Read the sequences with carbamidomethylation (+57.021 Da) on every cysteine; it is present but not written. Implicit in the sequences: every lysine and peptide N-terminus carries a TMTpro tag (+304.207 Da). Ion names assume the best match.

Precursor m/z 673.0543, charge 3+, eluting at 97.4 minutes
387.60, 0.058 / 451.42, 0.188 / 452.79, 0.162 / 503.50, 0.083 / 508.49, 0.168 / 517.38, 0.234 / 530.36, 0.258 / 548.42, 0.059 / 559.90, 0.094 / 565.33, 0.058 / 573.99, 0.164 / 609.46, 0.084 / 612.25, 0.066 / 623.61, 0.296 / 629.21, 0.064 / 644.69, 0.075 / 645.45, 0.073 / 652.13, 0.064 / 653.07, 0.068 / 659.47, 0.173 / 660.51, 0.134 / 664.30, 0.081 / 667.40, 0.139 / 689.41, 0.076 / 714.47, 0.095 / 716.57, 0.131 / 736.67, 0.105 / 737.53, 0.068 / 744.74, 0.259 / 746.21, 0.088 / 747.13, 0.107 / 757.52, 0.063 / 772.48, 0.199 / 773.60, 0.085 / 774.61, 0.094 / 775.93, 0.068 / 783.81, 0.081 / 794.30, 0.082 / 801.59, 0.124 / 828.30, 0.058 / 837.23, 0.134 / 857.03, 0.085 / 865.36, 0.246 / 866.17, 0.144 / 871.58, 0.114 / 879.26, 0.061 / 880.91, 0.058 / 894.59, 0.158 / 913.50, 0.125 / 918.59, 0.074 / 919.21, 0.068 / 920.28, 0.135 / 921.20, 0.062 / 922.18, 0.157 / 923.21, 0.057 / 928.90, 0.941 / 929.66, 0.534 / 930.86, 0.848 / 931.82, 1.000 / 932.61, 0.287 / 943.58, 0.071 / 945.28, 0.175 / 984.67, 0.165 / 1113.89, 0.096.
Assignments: {"y5": 530.36, "y6 +E": 659.47, "y7 +L": 772.48, "y8 +V": 871.58, "y9 +L": 984.67, "b5++": 452.79, "b6++ +E": 517.38, "b7++ +L": 573.99, "b8++ +V": 623.61, "b10++ +LE": 744.74, "b11++ +N": 801.59, "b12++ +A": 837.23, "b14++ +GL": 922.18, "y10-H2O++": 548.42, "b4-H2O": 757.52, "prec-H2O+++": 667.40, "y7 13C": 773.60}
Sequence: SNRLEELVLENAGLR (high, 99%)
Modified residues: only the fixed ones
Molecular formula: C80[13C]7H150N24[15N]2O28
Cleavages seen: 9 of 14
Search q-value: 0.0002
Stretches of unproven order: S1-E5, G13-L14

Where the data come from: Taxonomy: Homo sapiens. The protease used was trypsin. The peptide ions were fragmented by CID. Fragment masses are of low resolution, good to about 0.5 m/z.